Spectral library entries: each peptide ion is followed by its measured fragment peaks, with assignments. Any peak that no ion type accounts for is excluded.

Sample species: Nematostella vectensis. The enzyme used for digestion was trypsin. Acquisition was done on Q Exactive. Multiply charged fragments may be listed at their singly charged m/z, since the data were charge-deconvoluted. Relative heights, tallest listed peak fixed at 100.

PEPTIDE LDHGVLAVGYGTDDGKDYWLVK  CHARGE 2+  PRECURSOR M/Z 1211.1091
195.087 1 internal HG
246.181 1 y2+
294.156 2 internal HGV
348.167 2 b3-H2O+
359.265 3 y3+
366.176 4 b3+
409.183 1 internal DHGV
423.199 6 b4+
494.273 4 a5+
504.258 1 b5-H2O+
522.267 19 b5+
545.344 3 y4+
607.359 2 a6+
617.337 1 b6-H2O+
635.351 14 b6+
678.392 2 a7+
688.376 2 b7-H2O+
706.387 21 b7+
708.408 6 y5+
777.462 2 a8+
787.440 2 b8-H2O+
805.455 22 b8+
823.436 2 y6+
862.474 6 b9+
997.543 2 a10+
1008.552 8 y8+
1025.543 6 b10+
1028.521 2 y19++
1088.040 1 y20-H2O++
1088.521 3 b20++
1123.573 5 y9+
1298.636 2 b13+
1396.671 8 y12+
1413.663 5 b14+
1559.731 5 y13+
1616.754 25 y14+
1697.810 1 y15-H2O+
1713.797 2 b17+
1715.832 7 y15+
1786.858 12 y16+
1899.948 8 y17+
1999.004 1 y18+
2158.023 2 b20-H2O+
2193.098 16 y20+
2275.103 6 b21+
2421.209 100 precursor+
Confidence in the match: 99%